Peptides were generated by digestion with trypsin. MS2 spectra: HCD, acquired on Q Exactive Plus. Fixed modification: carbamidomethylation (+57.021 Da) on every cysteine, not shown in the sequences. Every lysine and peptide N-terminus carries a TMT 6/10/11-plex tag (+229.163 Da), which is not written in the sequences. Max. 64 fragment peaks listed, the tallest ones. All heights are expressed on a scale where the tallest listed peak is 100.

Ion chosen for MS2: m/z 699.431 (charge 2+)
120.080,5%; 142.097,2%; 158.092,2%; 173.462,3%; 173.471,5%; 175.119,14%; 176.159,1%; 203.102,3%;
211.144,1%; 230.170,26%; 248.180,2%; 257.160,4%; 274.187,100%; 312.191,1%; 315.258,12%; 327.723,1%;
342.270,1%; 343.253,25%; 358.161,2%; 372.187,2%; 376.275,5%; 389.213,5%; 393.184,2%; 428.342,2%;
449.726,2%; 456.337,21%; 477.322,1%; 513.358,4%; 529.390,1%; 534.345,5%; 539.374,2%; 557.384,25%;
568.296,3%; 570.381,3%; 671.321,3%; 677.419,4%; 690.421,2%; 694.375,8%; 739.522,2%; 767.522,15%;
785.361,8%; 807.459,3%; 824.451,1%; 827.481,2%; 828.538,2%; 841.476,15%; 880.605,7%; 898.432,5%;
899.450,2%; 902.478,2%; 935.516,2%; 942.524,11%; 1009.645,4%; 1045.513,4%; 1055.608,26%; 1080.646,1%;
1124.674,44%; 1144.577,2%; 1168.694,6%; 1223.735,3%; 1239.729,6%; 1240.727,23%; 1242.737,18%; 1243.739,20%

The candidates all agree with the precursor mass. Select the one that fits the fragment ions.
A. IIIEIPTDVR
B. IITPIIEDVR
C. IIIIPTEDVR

B (IITPIIEDVR).

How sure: 99%
Fragment annotation: y1-NH3 = 158.092; y1 = 175.119; int(PI) = 211.144; intact tag = 230.170; y2-NH3 = 257.160; y2 = 274.187; int(ITP) = 312.191; a1 = 315.258; b1 = 343.253; int(IED) = 358.161; y3-NH3 = 372.187; y3 = 389.213; a2 = 428.342; b2 = 456.337; a3 = 529.390; b3-H2O = 539.374; b3 = 557.384; int(PIIED) = 568.296; prec-H2O++ = 690.421; a5 = 739.522; b5 = 767.522; y7-NH3 = 824.451; y7 = 841.476; b6 = 880.605; y8 = 942.524; b7 = 1009.645; y9 = 1055.608; b8 = 1124.674; b9 = 1223.735